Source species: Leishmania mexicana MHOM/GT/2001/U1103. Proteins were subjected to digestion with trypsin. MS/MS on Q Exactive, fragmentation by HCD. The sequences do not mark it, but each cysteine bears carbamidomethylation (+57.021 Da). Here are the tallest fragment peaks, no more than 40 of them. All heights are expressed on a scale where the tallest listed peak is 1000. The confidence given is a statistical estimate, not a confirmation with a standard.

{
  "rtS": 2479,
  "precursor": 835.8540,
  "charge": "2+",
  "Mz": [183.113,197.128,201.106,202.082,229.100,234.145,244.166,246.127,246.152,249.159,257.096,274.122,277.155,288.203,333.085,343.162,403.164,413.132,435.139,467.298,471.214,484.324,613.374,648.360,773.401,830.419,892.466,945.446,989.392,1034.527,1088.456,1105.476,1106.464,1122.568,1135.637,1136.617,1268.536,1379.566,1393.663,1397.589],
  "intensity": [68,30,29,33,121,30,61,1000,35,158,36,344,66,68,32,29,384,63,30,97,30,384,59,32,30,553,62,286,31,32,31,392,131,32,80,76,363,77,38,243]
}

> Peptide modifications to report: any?
Yes. Modification entry: deamidation on N6.

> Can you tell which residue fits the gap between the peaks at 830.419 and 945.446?
The peaks are 115.027 apart, matching asparagine (N) with deamidation with residue mass 115.027.

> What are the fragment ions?
288.203 = y2 +IR; 484.324 = y4 +PV; 773.401 = y6 +CE; 830.419 = y7 +G; 945.446 = y8 +N(deam); 1105.476 = y9 +C; 1268.536 = y10 +Y; 1397.589 = y11 +E; 274.122 = b2 +CL; 403.164 = b3 +E; 467.298 = y4-NH3; 1088.456 = y9-NH3; 1379.566 = y11-H2O; 246.127 = a2; 197.128 = internal-PV; 333.085 = internal-CN(deam)G

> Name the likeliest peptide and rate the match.
- CLEYCN(deam)GCEPVIR (prob. 99%)

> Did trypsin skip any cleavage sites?
Missed cleavages: none.

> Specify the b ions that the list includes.
b2 and b3.

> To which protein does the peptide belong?
Paraflagellar rod component (LMXM_09_1320, E9AMY4), residues 374 to 386.

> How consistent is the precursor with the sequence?
The m/z should be 835.8522 in theory, so the error is +2.2 ppm.